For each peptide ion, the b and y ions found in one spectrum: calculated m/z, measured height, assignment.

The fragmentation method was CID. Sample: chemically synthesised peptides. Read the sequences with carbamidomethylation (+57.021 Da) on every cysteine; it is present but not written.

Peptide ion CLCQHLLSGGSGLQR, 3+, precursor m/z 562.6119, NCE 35
• 761.390:999 (y8)
• 706.857:470 (y13^2)
• 506.739:450 (b8^2)
• 674.358:450 (y7)
• 463.223:390 (b7^2)
• 406.681:370 (b6^2)
• 473.283:280 (y4)
• 617.337:250 (y6)
• 812.354:200 (b6)
• 874.474:170 (y9)
• 535.250:150 (b9^2)
• 607.276:140 (b11^2)
• 699.270:120 (b5)
• 925.438:120 (b7)
• 416.262:110 (y3)
• 381.199:100 (y8^2)
• 434.153:100 (b3)
• 756.358:100 (b14^2)
• 274.122:80 (b2)
• 626.841:80 (y12^2)
• 350.139:60 (b5^2)
• 437.741:60 (y9^2)
• 303.178:50 (y2)
• 494.283:40 (y10^2)
• 692.329:40 (b13^2)
• 763.399:40 (y14^2)
• 635.787:30 (b12^2)
• 175.119:20 (y1)
• 987.558:20 (y10)
• 1012.470:20 (b8)
• 237.145:10 (y4^2)
• 280.661:10 (y5^2)
• 309.172:10 (y6^2)

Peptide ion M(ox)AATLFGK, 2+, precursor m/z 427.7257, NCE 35
• 636.372:999 (y6)
• 565.334:606 (y5)
• 219.080:428 (b2)
• 351.203:285 (y3)
• 707.409:214 (y7)
• 290.117:178 (b3)
• 464.287:143 (y4)
• 204.134:107 (y2)
• 391.165:107 (b4)
• 708.339:107 (b7)
• 354.208:71 (y7^2)
• 651.317:71 (b6)
• 147.113:36 (y1)
• 504.249:36 (b5)

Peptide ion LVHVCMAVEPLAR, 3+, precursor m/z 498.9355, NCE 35
• 456.293:999 (y4)
• 520.257:539 (b9^2)
• 585.336:260 (y5)
• 406.201:220 (b7^2)
• 228.650:150 (y4^2)
• 811.395:130 (b7)
• 684.404:120 (y6)
• 910.464:80 (b8)
• 342.706:60 (y6^2)
• 1039.506:60 (b9)
• 246.156:40 (y2)
• 359.240:40 (y3)
• 175.119:20 (y1)
• 293.171:20 (y5^2)
• 370.683:20 (b6^2)
• 740.358:20 (b6)
• 568.783:10 (b10^2)
• 609.318:10 (b5)
• 755.441:10 (y7)

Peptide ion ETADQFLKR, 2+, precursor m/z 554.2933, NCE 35
• 545.220:999 (b5)
• 691.425:80 (y5)
• 439.248:70 (y7^2)
• 489.772:70 (y8^2)
• 346.216:60 (y5^2)
• 416.298:40 (y3)
• 563.366:40 (y4)
• 303.214:30 (y2)
• 806.452:30 (y6)
• 877.489:30 (y7)
• 175.119:20 (y1)
• 403.730:20 (y6^2)
• 417.162:20 (b4)
• 692.289:20 (b6)

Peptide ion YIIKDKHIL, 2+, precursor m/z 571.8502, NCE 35
• 506.303:999 (b8^2)
• 866.546:320 (y7)
• 433.777:280 (y7^2)
• 277.155:250 (b2)
• 633.361:230 (b5)
• 753.462:180 (y6)
• 382.245:170 (y3)
• 761.456:170 (b6)
• 510.340:160 (y4)
• 625.367:110 (y5)
• 245.186:60 (y2)
• 390.239:50 (b3)
• 449.761:50 (b7^2)
• 490.319:50 (y8^2)
• 518.334:40 (b4)
• 377.235:30 (y6^2)
• 898.515:20 (b7)

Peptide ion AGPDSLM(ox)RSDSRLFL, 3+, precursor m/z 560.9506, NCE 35
• 776.893:999 (y13^2)
• 670.853:615 (y11^2)
• 728.367:461 (y12^2)
• 775.375:384 (b14^2)
• 497.277:307 (y8^2)
• 627.337:307 (y10^2)
• 805.404:231 (y14^2)
• 523.732:154 (b10^2)
• 570.795:154 (y9^2)
• 635.388:77 (y5)
• 701.841:77 (b13^2)

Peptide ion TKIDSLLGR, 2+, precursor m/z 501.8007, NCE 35
• 773.452:999 (y7)
• 660.367:519 (y6)
• 230.150:230 (b2)
• 545.293:230 (b5)
• 343.234:160 (b3)
• 458.261:140 (b4)
• 451.277:80 (y8^2)
• 345.224:50 (y3)
• 232.140:30 (y2)
• 658.377:30 (b6)
• 771.461:30 (b7)
• 175.119:10 (y1)

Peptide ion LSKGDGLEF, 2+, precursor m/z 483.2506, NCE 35
• 800.415:999 (b8)
• 400.711:500 (b8^2)
• 166.086:430 (y1)
• 465.234:370 (y4)
• 671.372:320 (b7)
• 765.378:210 (y7)
• 386.240:120 (b4)
• 295.129:110 (y2)
• 852.410:100 (y8)
• 501.267:90 (b5)
• 201.123:70 (b2)
• 329.218:70 (b3)
• 637.283:70 (y6)
• 408.213:50 (y3)
• 558.288:40 (b6)
• 336.190:30 (b7^2)
• 383.193:30 (y7^2)
• 580.261:20 (y5)

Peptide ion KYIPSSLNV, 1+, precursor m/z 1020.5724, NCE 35
• 616.330:999 (y6)
• 789.451:370 (b7)
• 903.493:230 (b8)
• 729.414:210 (y7)
• 676.366:90 (b6)
• 892.477:40 (y8)
• 405.250:30 (b3)
• 589.334:30 (b5)
• 502.302:20 (b4)

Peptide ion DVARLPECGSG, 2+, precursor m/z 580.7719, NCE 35
• 543.256:999 (b10^2)
• 555.325:809 (b5)
• 606.219:649 (y6)
• 442.241:300 (b4)
• 719.303:300 (y7)
• 781.420:260 (b7)
• 499.740:200 (b9^2)
• 523.258:190 (y10^2)
• 941.451:190 (b8)
• 946.441:190 (y9)
• 380.123:170 (y4)
• 473.724:150 (y9^2)
• 875.404:100 (y8)
• 998.472:90 (b9)
• 215.103:70 (b2)
• 652.378:60 (b6)
• 220.093:50 (y3)
• 471.229:40 (b8^2)
• 509.166:40 (y5)
• 286.140:30 (b3)

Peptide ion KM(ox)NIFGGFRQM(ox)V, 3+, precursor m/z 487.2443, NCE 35
• 671.823:999 (b11^2)
• 405.700:240 (y7^2)
• 503.265:210 (b4)
• 810.393:210 (y7)
• 598.306:180 (b10^2)
• 650.333:140 (b5)
• 325.670:100 (b5^2)
• 534.276:100 (b9^2)
• 549.281:90 (y4)
• 377.189:80 (y6^2)
• 456.226:80 (b8^2)
• 382.692:70 (b7^2)
• 479.234:60 (y8^2)
• 707.354:60 (b6)
• 348.679:50 (y5^2)
• 696.350:50 (y5)
• 354.181:40 (b6^2)
• 393.180:40 (y3)
• 753.371:40 (y6)
• 764.376:40 (b7)
• 265.122:30 (y2)
• 666.315:20 (y11^2)

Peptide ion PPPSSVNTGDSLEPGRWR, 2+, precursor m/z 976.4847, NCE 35
• 952.437:999 (b10)
• 1000.532:829 (y8)
• 671.374:579 (y5)
• 879.432:410 (y16^2)
• 927.958:400 (y17^2)
• 1281.596:360 (b13)
• 743.873:60 (y13^2)
• 889.429:60 (b17^2)
• 361.198:50 (y2)
• 913.500:50 (y7)
• 679.341:40 (b7)
• 780.389:40 (b8)
• 830.906:40 (y15^2)
• 837.410:40 (b9)
• 1172.581:40 (y10)
• 1777.850:40 (b17)
• 637.318:30 (y11^2)
• 787.390:30 (y14^2)
• 796.389:30 (b16^2)
• 1273.628:30 (y11)
• 1387.671:30 (y12)
• 1591.771:30 (b16)
• 379.198:20 (b4)
• 565.298:20 (b6)
• 800.416:20 (y6)
• 1115.559:20 (y9)
• 1152.553:20 (b12)
• 1573.772:20 (y14)
• 1757.857:20 (y16)
• 517.299:10 (y3)
• 574.321:10 (y4)
• 586.794:10 (y10^2)
• 694.339:10 (y12^2)

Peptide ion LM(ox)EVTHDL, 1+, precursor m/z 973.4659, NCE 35
• 842.371:999 (b7)
• 485.235:430 (y4)
• 727.344:400 (b6)
• 384.188:340 (y3)
• 713.346:210 (y6)
• 584.304:180 (y5)
• 860.382:160 (y7)
• 489.238:40 (b4)
• 590.285:40 (b5)
• 390.169:20 (b3)

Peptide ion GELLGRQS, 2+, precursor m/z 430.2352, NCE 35
• 447.231:999 (y4)
• 413.239:619 (b4)
• 337.203:529 (y6^2)
• 560.315:500 (y5)
• 300.155:400 (b3)
• 377.714:270 (b7^2)
• 673.399:200 (y6)
• 187.071:130 (b2)
• 626.362:100 (b6)
• 754.421:60 (b7)
• 390.210:50 (y3)
• 234.108:40 (y2)
• 470.261:30 (b5)
• 401.725:20 (y7^2)